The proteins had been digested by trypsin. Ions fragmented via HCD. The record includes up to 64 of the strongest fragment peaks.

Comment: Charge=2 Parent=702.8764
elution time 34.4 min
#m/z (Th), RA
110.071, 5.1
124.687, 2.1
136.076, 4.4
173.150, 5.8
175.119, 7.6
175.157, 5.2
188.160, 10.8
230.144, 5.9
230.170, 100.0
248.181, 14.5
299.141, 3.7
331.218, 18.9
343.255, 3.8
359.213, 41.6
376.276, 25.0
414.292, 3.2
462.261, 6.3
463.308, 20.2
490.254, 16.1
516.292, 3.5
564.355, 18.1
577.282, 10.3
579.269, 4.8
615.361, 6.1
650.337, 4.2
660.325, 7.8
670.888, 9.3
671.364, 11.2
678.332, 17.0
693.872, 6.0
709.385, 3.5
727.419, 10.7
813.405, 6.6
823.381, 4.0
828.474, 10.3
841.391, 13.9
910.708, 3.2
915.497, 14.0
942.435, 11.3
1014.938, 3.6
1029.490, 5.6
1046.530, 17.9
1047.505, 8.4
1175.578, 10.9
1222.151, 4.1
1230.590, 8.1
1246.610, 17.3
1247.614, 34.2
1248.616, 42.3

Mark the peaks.
230.170	whole tag
359.213	b1
376.276	y1
463.308	y2
331.218	a1
564.355	y3
1046.530	y7
678.332	b4
490.254	b2
915.497	y6
841.391	b5
942.435	b6
727.419	y4
577.282	b3
828.474	y5
660.325	b4-H2O
813.405	a5
462.261	a2
693.872	precursor-H2O^2+
136.076	imm Y
650.337	a4
823.381	b5-H2O

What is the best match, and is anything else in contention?
#1 [TMT6plex]-EMSTYTSK[TMT6plex] [99%]

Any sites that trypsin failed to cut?
No, none.

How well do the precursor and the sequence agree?
By calculation the m/z is 702.8759, which means an error of +0.7 ppm.

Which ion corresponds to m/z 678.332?
The ion b4 accounts for m/z 678.332: the first 4 residues (EMST), charge 1+.